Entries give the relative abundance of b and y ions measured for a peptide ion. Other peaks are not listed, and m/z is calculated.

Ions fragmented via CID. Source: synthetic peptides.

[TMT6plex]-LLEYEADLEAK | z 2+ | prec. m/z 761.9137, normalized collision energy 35
• 218.1499:60 "y2"
• 343.2543:70 "b1"
• 347.1925:30 "y3"
• 456.3383:100 "b2"
• 460.2766:240 "y4"
• 575.3035:40 "y5"
• 585.3809:290 "b3"
• 646.3406:100 "y6"
• 775.3832:10 "y7"
• 877.4869:300 "b5"
• 938.4465:90 "y8"
• 948.5240:160 "b6"
• 1063.5509:999 "b7"
• 1067.4891:60 "y9"
• 1176.6350:180 "b8"
• 1180.5732:80 "y10"
• 1305.6776:490 "b9"
• 1376.7147:150 "b10"

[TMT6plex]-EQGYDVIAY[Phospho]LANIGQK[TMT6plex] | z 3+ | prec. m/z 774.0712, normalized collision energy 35
• 359.2128:20 "b1"
• 376.2757:245 "y1"
• 430.2636:20 "y6++"
• 486.8056:41 "y7++"
• 487.2714:41 "b2"
• 504.3343:163 "y2"
• 544.2928:82 "b3"
• 561.3558:999 "y3"
• 608.3204:41 "y8++"
• 643.8390:82 "y9++"
• 674.4398:632 "y4"
• 700.3810:41 "y10++"
• 707.3562:41 "b4"
• 749.9152:82 "y11++"
• 788.4828:224 "y5"
• 822.3831:20 "b5"
• 859.5199:82 "y6"
• 921.4515:102 "b6"
• 972.6039:41 "y7"
• 1034.5356:163 "b7"
• 1105.5728:61 "b8"
• 1348.6024:82 "b9"
• 1461.6864:20 "b10"

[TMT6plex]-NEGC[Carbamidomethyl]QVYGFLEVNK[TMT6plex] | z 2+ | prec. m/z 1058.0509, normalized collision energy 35
• 344.2131:80 "b1"
• 376.2757:280 "y1"
• 473.2557:300 "b2"
• 490.3187:390 "y2"
• 530.2772:80 "b3"
• 589.3871:360 "y3"
• 599.8371:40 "y8++"
• 690.3079:170 "b4"
• 713.4006:10 "y10++"
• 718.4297:360 "y4"
• 818.3664:629 "b5"
• 831.5137:340 "y5"
• 886.4479:10 "y13++"
• 917.4348:839 "b6"
• 978.5822:230 "y6"
• 1035.6036:999 "y7"
• 1080.4982:509 "b7"
• 1137.5197:250 "b8"
• 1198.6670:979 "y8"
• 1284.5880:430 "b9"
• 1297.7354:310 "y9"
• 1397.6721:330 "b10"
• 1425.7939:130 "y10"
• 1526.7147:500 "b11"
• 1585.8246:80 "y11"
• 1625.7831:290 "b12"
• 1642.8461:350 "y12"
• 1739.8260:210 "b13"
• 1771.8887:90 "y13"

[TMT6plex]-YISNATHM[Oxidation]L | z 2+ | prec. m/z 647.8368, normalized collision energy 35
• 279.1373:130 "y2"
• 393.2336:43 "b1"
• 416.1962:174 "y3"
• 506.3176:43 "b2"
• 508.7718:999 "b7++"
• 517.2439:87 "y4"
• 582.2895:999 "b8++"
• 593.3496:43 "b3"
• 707.3926:87 "b4"
• 778.4297:217 "b5"
• 879.4774:652 "b6"
• 1016.5363:217 "b7"

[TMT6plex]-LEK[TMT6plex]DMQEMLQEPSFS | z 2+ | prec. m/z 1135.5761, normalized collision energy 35
• 343.2543:40 "b1"
• 437.2031:50 "y4"
• 472.2969:30 "b2"
• 566.2457:10 "y5"
• 666.8653:30 "b7++"
• 694.3043:10 "y6"
• 732.3856:150 "b8++"
• 788.9276:190 "b9++"
• 807.3883:20 "y7"
• 829.5547:20 "b3"
• 852.9569:340 "b10++"
• 917.4781:999 "b11++"
• 938.4288:10 "y8"
• 944.5817:120 "b4"
• 964.4526:20 "y14++"
• 966.0046:10 "b12++"
• 1067.4714:20 "y9"
• 1075.6222:120 "b5"
• 1083.0548:10 "b14++"
• 1203.6808:20 "b6"
• 1332.7234:40 "b7"
• 1463.7638:40 "b8"
• 1576.8479:40 "b9"
• 1704.9065:30 "b10"
• 1833.9491:40 "b11"
• 1931.0018:10 "b12"

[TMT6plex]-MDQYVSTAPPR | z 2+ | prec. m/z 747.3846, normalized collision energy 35
• 272.1717:20 "y2"
• 361.2107:150 "b1"
• 369.2245:200 "y3"
• 440.2616:100 "y4"
• 476.2376:979 "b2"
• 509.7694:30 "y9++"
• 541.3093:60 "y5"
• 604.2962:210 "b3"
• 628.3413:230 "y6"
• 727.4097:180 "y7"
• 767.3596:320 "b4"
• 866.4280:260 "b5"
• 890.4730:210 "y8"
• 953.4600:110 "b6"
• 1018.5316:999 "y9"
• 1054.5077:140 "b7"
• 1125.5448:380 "b8"
• 1133.5586:290 "y10"
• 1222.5975:20 "b9"
• 1319.6503:40 "b10"